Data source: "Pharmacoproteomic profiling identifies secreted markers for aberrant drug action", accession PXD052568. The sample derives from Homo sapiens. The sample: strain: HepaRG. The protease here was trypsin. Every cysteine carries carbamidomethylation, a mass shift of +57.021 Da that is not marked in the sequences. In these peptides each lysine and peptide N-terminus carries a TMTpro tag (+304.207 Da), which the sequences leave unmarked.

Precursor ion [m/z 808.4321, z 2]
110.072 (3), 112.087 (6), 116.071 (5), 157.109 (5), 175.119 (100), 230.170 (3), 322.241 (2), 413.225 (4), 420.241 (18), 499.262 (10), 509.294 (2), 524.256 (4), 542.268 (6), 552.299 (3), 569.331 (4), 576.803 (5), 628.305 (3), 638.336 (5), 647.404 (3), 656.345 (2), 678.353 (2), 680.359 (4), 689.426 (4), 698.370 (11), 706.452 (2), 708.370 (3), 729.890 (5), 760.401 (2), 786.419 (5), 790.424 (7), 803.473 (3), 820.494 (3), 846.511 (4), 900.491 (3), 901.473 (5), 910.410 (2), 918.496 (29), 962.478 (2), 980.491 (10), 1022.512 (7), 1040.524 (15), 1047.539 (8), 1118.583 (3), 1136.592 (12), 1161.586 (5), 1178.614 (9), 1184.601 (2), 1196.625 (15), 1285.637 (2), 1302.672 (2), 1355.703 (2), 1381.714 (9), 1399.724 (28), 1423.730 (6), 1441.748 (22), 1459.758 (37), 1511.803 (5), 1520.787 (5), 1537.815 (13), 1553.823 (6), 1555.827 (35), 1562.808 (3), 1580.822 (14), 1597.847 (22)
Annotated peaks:
- 175.119: y1+
- 569.331: y4+
- 698.370: y5+
- 542.268: y8++
- 1196.625: y9+
- 420.241: b1+
- 689.426: b3+
- 803.473: b4+
- 918.496: b5+
- 1047.539: b6+
- 1184.601: b7+
- 1285.637: b8+
- 1441.748: b9+
- 157.109: y1-H2O+
- 552.299: y4-NH3+
- 680.359: y5-H2O+
- 910.410: y7-NH3+
- 1178.614: y9-H2O+
- 900.491: b5-H2O+
- 901.473: b5-NH3+
- 1423.730: b9-H2O+
- 499.262: int LRND
- 524.256: int EHTR
- 110.072: Imm-H
- 112.087: Imm-R-NH3
Peptide: DLRNDEHTRR (prob. 0.99)
Modifications: only the fixed ones; Formula: C59[13C]7H111N23[15N]2O22; Theoretical neutral mass: 1614.8511 Da; Mass error: -0.9 ppm; Residues the ladder does not order: none